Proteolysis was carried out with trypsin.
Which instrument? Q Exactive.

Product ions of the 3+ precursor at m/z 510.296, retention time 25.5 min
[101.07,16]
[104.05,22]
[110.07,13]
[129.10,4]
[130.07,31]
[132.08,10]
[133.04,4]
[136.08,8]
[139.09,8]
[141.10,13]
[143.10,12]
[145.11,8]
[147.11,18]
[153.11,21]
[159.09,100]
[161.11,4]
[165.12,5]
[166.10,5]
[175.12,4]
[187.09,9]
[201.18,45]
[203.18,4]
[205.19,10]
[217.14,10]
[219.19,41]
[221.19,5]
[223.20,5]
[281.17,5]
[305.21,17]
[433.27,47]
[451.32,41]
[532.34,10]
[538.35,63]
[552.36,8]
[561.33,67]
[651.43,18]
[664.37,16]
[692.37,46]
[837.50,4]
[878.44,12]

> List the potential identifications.
[+304.2054]-QQMWISK[+304.2054] (confidence 99%)

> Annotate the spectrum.
* 159.09 = imm W
* 561.33 = b2
* 538.35 = y2
* 433.27 = b1
* 692.37 = b3
* 451.32 = y1
* 104.05 = imm M
* 651.43 = y3
* 305.21 = intact tag
* 664.37 = a3
* 101.07 = imm Q
* 878.44 = b4

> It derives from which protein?
Actin, cytoplasmic 1 (actb, P83751), residues 353 to 359.

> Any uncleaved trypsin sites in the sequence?
Missed cleavages: none.

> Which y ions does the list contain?
y1, y2 and y3.

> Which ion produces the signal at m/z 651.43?
The ion observed at m/z 651.43 is y3. It represents the last 3 residues (ISK), charge 1+.